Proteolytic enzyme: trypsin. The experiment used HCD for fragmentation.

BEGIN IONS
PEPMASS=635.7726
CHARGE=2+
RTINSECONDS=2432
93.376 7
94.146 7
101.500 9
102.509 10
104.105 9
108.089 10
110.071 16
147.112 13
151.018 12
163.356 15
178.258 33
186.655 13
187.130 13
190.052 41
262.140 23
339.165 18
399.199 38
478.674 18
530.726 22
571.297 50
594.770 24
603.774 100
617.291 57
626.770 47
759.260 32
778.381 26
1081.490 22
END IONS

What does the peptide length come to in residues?
Residue count: 10.

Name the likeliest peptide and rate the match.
{"[Acetyl]-M[Oxidation]DTSHEIHDK": 0.99}

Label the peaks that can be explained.
603.77 precursor-CH4SO++, 626.77 precursor-H2O++, 190.05 b1+, 399.20 y3+, 759.26 b6+, 778.38 y6+, 262.14 y2+, 1081.49 y9+, 110.07 Imm-H, 147.11 y1+

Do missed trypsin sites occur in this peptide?
It has none.